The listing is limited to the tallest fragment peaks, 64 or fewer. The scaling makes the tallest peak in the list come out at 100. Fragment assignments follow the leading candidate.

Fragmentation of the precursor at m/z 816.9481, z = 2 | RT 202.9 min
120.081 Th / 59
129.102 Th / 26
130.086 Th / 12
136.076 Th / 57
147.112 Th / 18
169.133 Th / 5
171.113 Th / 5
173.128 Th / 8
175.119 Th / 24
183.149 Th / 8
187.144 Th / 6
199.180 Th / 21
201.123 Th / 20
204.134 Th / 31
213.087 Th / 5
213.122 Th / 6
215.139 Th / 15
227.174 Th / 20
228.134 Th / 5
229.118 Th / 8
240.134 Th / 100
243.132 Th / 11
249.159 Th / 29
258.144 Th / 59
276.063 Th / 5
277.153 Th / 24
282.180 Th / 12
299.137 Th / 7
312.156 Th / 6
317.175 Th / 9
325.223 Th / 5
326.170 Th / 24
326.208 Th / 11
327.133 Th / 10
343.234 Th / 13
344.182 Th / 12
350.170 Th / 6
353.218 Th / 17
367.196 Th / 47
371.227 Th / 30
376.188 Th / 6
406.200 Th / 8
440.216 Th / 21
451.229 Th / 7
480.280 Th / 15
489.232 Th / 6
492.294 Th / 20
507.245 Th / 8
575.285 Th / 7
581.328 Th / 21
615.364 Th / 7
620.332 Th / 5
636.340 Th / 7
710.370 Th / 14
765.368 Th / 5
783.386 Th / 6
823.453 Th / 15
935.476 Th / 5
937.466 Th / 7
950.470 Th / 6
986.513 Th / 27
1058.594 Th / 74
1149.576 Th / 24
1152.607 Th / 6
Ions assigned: 147.112 = y1+ +K; 204.134 = y2+ +G; 367.196 = y3+ +Y; 480.280 = y4+ +L; 581.328 = y5+ +T; 710.370 = y6+ +E; 823.453 = y7+ +L; 986.513 = y8+ +Y; 1149.576 = y9+ +Y; 258.144 = b3+ +GSL; 371.227 = b4+ +L; 129.102 = y1-H2O+; 130.086 = y1-NH3+; 350.170 = y3-NH3+; 240.134 = b3-H2O+; 353.218 = b4-H2O+; 343.234 = a4+; 173.128 = int(SL-CO); 187.144 = int(TL-CO); 199.180 = int(LL-CO); 201.123 = int(SL); 215.139 = int(TL); 227.174 = int(LL); 243.132 = int(LE); 249.159 = int(LY-CO); 277.153 = int(LY); 299.137 = int(YY-CO); 326.170 = int(LET-H2O); 327.133 = int(YY); 344.182 = int(LET); 440.216 = int(LYY); 507.245 = int(YLET); 136.076 = imm Y
Rank 1: GSLLLYYLETLYGK (confidence 0.99)
PTMs: none; Share of listed intensity explained: 68%; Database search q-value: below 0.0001; Source protein: Leukotriene A4 hydrolase (M01 family) (G4M023); Organism: Schistosoma mansoni; Measured neutral mass: 1631.882 Da

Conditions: Sampled organism(s): Schistosoma mansoni. Experimental condition: material: male head; time: adult, 45 days after mouse infection; sex: male. Digestion of the proteins employed trypsin.